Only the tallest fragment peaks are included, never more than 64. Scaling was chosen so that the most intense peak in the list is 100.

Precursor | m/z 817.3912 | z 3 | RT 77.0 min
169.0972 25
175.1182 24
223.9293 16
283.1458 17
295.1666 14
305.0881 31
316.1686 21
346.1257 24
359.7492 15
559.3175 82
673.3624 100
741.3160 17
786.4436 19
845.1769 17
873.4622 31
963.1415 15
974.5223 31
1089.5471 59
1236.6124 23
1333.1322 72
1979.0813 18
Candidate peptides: {"TEDYNLPAFYFDTSINPISSR": 0.90}
PTMs: none | Formula: C111H160N26O37 | Explained intensity: 60% | Cleavages seen: 8 of 20 | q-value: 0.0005 | Source protein: MPN domain-containing protein (SMACR_02111, A0A8S8ZKF6) | Organism: Sordaria macrospora | Precursor neutral mass: 2449.152 Da | Order not fixed by the main ion series: T1-D3, Y4-Y10, T13-S14, P17-S20
Fragment assignments: 169.0972: internal PA, 175.1182: y_1+, 346.1257: b_3+, 559.3175: y_5+, 673.3624: y_6+, 741.3160: internal PAFYFD, 786.4436: y_7+, 974.5223: y_9+, 1089.5471: y_10+, 1236.6124: y_11+

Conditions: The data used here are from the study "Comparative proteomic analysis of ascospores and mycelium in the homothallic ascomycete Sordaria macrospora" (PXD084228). organism=Sordaria macrospora. Sample conditions: genotype: wild type; medium: SWG medium. Digestion was done with trypsin. The instrument was Q Exactive HF, and the fragmentation method was HCD.